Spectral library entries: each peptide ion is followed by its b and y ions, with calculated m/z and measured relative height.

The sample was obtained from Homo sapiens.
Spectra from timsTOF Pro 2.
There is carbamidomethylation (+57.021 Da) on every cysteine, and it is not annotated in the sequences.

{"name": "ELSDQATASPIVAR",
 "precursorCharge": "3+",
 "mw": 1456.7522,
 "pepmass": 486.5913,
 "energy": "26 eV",
 "peak_list": [[885.515, 100, "y(9)"], [814.478, 93, "y(8)"], [243.134, 79, "b(2)"], [713.430, 79, "y(7)"], [642.393, 67, "y(6)"], [816.373, 56, "b(8)"], [445.193, 54, "b(4)"], [1013.574, 38, "y(10)"]]}

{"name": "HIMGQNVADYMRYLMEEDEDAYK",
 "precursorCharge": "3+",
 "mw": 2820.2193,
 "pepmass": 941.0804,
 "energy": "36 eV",
 "peak_list": [[496.240, 100, "y(4)"], [1220.525, 79, "y(20)++"], [1221.014, 77, "b(20)++"], [1286.045, 71, "y(21)++"], [851.419, 61, "b(8)"], [1342.588, 58, "y(22)++"], [1260.550, 49, "b(11)"], [382.191, 46, "b(3)"], [740.310, 43, "y(6)"], [251.150, 42, "b(2)"], [780.382, 41, "b(7)"], [869.352, 15, "y(7)"], [1041.466, 13, "b(17)++"]]}

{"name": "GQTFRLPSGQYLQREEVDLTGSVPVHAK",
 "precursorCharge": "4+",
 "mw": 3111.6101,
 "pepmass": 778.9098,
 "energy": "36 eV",
 "peak_list": [[551.330, 100, "y(5)"], [794.452, 50, "y(8)"], [325.703, 45, "y(6)++"], [818.936, 41, "y(15)++"], [472.751, 40, "b(9)++"], [276.169, 39, "y(5)++"], [895.500, 38, "y(9)"], [1053.024, 38, "b(18)++"], [995.511, 36, "b(17)++"], [618.312, 35, "b(11)++"], [737.430, 35, "y(7)"], [1188.601, 33, "b(21)++"], [448.253, 33, "y(9)++"], [939.508, 32, "y(17)++"], [882.966, 28, "y(16)++"], [945.977, 27, "b(16)++"], [1160.090, 27, "b(20)++"], [434.203, 24, "b(4)"], [703.389, 24, "b(6)"], [1109.566, 22, "b(19)++"], [287.135, 22, "b(3)"], [611.843, 21, "y(12)++"], [1072.553, 21, "b(10)"], [881.455, 20, "b(15)++"], [536.780, 18, "b(10)++"], [650.398, 17, "y(6)"], [1281.651, 17, "b(23)++"], [887.473, 16, "b(8)"], [1232.117, 15, "b(22)++"], [454.277, 15, "y(4)"], [355.209, 13, "y(3)"], [1021.039, 11, "y(18)++"], [1008.584, 2, "y(10)"]]}

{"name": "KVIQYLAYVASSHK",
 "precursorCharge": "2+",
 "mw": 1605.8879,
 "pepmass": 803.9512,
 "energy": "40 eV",
 "peak_list": [[791.405, 100, "y(7)"], [1138.589, 83, "y(10)"], [284.172, 82, "y(2)"], [371.204, 81, "y(3)"], [1078.630, 80, "b(9)"], [469.313, 78, "b(4)"], [816.498, 72, "b(7)"], [341.255, 70, "b(3)"], [745.461, 69, "b(6)"], [979.561, 63, "b(8)"], [1379.732, 63, "y(12)"], [862.442, 60, "y(8)"], [632.377, 59, "b(5)"], [628.341, 55, "y(6)"], [975.526, 50, "y(9)"], [529.273, 44, "y(5)"], [1266.648, 36, "y(11)"], [1478.800, 35, "y(13)"], [1236.699, 31, "b(11)"], [1460.790, 17, "b(13)"]]}

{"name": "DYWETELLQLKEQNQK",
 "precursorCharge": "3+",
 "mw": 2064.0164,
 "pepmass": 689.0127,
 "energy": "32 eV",
 "peak_list": [[736.409, 100, "y(12)++"], [800.931, 83, "y(13)++"], [893.970, 62, "y(14)++"], [646.315, 54, "y(5)"], [887.495, 49, "y(7)"], [594.219, 37, "b(4)"], [824.310, 36, "b(6)"], [465.177, 21, "b(3)"]]}

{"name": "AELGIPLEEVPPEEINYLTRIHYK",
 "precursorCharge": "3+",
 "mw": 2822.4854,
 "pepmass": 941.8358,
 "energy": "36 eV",
 "peak_list": [[1170.615, 100, "y(19)++"], [484.277, 95, "b(5)"], [314.171, 82, "b(3)"], [886.970, 82, "y(14)++"], [371.193, 79, "b(4)"], [1227.157, 68, "y(20)++"], [1001.026, 61, "y(16)++"], [1065.547, 47, "y(17)++"], [952.499, 46, "b(9)"], [1255.668, 45, "y(21)++"], [716.420, 33, "y(5)"], [823.456, 20, "b(8)"], [694.413, 8, "b(7)"]]}

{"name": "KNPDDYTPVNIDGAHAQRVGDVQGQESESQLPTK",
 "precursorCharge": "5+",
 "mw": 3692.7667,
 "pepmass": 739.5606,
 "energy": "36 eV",
 "peak_list": [[573.786, 100, "y(10)++"], [1097.546, 87, "y(20)++"], [673.388, 84, "y(6)"], [345.213, 83, "y(3)"], [570.252, 66, "b(5)"], [834.363, 66, "b(7)"], [1018.505, 56, "y(9)"], [1219.089, 56, "y(23)++"], [1144.527, 53, "b(10)"], [733.315, 52, "b(6)"], [458.297, 50, "y(4)"], [586.356, 49, "y(5)"], [802.430, 48, "y(7)"], [1372.638, 48, "b(12)"], [629.309, 44, "b(11)++"], [889.463, 39, "y(8)"], [1331.644, 23, "y(12)"], [1030.484, 11, "b(9)"], [515.746, 6, "b(9)++"]]}

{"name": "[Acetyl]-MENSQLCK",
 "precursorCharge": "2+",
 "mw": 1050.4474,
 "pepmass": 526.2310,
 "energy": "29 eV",
 "peak_list": [[749.361, 100, "y(6)"], [878.404, 82, "y(7)"], [307.143, 62, "y(2)"], [548.286, 58, "y(4)"], [303.101, 53, "b(2)"], [504.176, 45, "b(4)"], [417.144, 44, "b(3)"], [635.318, 42, "y(5)"], [745.319, 39, "b(6)"], [420.228, 37, "y(3)"], [632.234, 29, "b(5)"]]}

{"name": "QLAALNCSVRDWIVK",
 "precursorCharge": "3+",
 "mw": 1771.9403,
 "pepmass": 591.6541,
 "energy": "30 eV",
 "peak_list": [[766.406, 100, "y(13)++"], [695.369, 87, "y(11)++"], [638.827, 35, "y(10)++"], [242.150, 25, "b(2)"], [822.948, 24, "y(14)++"], [246.181, 22, "y(2)"], [408.740, 21, "y(6)++"], [545.345, 19, "y(4)"], [730.888, 19, "y(12)++"], [359.265, 17, "y(3)"], [313.187, 16, "b(3)"], [1389.731, 15, "y(11)"], [915.541, 14, "y(7)"], [581.805, 13, "y(9)++"], [458.274, 11, "y(7)++"], [1002.573, 10, "y(8)"], [1228.610, 6, "b(11)"], [1162.604, 4, "y(9)"]]}

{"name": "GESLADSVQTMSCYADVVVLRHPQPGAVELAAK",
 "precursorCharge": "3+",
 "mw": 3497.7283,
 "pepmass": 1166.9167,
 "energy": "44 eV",
 "peak_list": [[660.284, 100, "b(7)"], [855.493, 79, "y(9)"], [743.928, 74, "y(14)++"], [1370.699, 67, "y(25)++"], [1119.499, 59, "b(11)"], [1141.543, 47, "b(21)++"], [1256.146, 47, "y(23)++"], [1080.605, 37, "y(11)"], [1463.749, 12, "y(27)++"]]}